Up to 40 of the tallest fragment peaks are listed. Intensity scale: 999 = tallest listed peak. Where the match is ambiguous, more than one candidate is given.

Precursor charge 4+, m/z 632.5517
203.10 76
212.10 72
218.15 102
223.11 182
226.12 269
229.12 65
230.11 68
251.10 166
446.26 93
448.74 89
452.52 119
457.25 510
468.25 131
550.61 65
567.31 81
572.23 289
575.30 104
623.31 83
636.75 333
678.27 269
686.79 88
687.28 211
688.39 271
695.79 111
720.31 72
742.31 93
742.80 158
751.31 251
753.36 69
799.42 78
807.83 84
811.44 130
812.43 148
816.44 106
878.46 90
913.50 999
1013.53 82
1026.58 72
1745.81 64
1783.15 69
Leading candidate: HKDLEEM[Oxidation]EDETQLPQLEVEAK (high, 99%)
Modifications: oxidation on M7; Molecular formula: C106H171N27O42S; Monoisotopic mass: 2526.1796 Da; Error: -0.7 ppm; Share of listed intensity explained: 75%; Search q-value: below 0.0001; Source protein: Succinate--CoA ligase [ADP-forming] subunit beta (sucC, O67546); Residues: 222-242; Taxon: Aquifex aeolicus; Observed mass: 2526.178 Da; Stretches of unproven order: H1-E5, E6-D9, V18-E19, A20-K21
Explained peaks:
218.15,y2
446.26,y4
575.30,y5
688.39,y6
816.44,y7
913.50,y8
457.25,y8++
1026.58,y9
623.31,b5
572.23,b9++
636.75,b10++
687.28,b11++
751.31,b12++
799.42,y7-NH3
448.74,y8-NH3++
678.27,b11-H2O++
742.31,b12-H2O++
212.10,internal TQ-H2O
226.12,internal PQ
229.12,internal DL
230.11,internal TQ
468.25,internal PQLE
567.31,internal PQLEV
742.80,b12-H2O++ 13C

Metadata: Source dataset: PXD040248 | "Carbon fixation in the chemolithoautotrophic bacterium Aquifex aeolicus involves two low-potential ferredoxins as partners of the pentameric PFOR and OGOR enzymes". Derived from Aquifex aeolicus. Conditions of this sample: strain: VF5; material: cells; medium: SME mineral medium with H2/CO2 and thiosulfate; time: late exponential phase; extract: soluble fraction. Enzymatic digestion was performed using trypsin. Peptides were fragmented with HCD and the spectra were recorded on Q Exactive.